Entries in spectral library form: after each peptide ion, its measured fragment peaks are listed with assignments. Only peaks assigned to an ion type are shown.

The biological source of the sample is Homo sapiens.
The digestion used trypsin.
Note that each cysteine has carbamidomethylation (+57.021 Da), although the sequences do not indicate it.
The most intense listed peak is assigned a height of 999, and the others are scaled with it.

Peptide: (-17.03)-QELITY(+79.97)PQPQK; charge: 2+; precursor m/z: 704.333
372.222	496 "y3"
467.251	416 "b4"
527.756	585 "y8^2"
568.295	441 "b5"
597.328	334 "y5"
840.377	354 "y6"
941.414	999 "y7"
Certainty: 98%

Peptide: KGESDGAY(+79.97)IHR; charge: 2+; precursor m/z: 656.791
425.257	999 "y3"
564.225	266 "y9^2"
565.213	866 "int AY(+79.97)IH"
592.738	913 "y10^2"
647.780	289 "prec-18^2"
648.275	866 "prec-17^2"
668.304	595 "y4"
796.353	768 "y6"
893.364	266 "y7-18"
911.366	722 "y7"
998.421	699 "y8"
1127.430	907 "y9"
1138.470	676 "b10"
1184.471	532 "y10"
Certainty: 99%

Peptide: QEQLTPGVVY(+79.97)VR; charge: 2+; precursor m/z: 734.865
230.114	65 "a2"
369.138	112 "b3-17"
435.224	43 "y7^2"
482.226	120 "b4-17"
517.219	35 "y3"
572.302	73 "a5"
582.286	173 "b5-18"
583.272	141 "b5-17"
600.295	150 "b5"
606.311	48 "y10^2"
715.357	59 "y5"
725.856	368 "prec-18^2"
726.361	420 "prec-17^2"
772.372	31 "y6"
869.430	999 "y7"
953.460	35 "y8-17"
970.478	171 "y8"
1083.557	59 "y9"
1194.609	33 "y10-17"
Certainty: 99%